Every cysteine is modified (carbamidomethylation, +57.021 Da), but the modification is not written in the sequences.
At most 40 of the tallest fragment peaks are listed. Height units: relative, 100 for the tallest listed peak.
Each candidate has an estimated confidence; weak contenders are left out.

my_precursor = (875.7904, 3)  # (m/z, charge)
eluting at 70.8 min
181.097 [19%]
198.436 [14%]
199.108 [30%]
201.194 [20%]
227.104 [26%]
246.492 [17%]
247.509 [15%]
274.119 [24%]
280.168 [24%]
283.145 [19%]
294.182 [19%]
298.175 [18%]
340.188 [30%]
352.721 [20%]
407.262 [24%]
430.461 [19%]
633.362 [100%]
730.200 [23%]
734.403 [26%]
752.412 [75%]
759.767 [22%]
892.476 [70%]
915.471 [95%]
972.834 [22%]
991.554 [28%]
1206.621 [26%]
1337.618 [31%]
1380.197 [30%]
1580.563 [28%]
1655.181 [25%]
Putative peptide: HGPLFSLYFGSMPTVVASTPELFK
Confidence: strong
PTMs: none | Elemental formula: C125H185N27O33S | Calculated mass: 2624.3349 Da | Precursor mass error: +5.5 ppm | Explained intensity: 66% | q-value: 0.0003
Marked peaks: y2+ at 294.18 | y3+ at 407.26 | y5+ at 633.36 | y6+ at 734.40 | y8+ at 892.48 | y9+ at 991.55 | b7+ at 752.41 | b8+ at 915.47 | b12+ at 1337.62 | int(PT-H2O) at 181.10 | int(PT) at 199.11 | int(PE) at 227.10 | int(PTV-H2O) at 280.17 | int(PTV) at 298.18 | int(PEL) at 340.19

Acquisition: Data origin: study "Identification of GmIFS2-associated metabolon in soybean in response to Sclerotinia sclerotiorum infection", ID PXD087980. Source species: Glycine max. Peptides were produced with trypsin as the protease. Instrument | Q Exactive.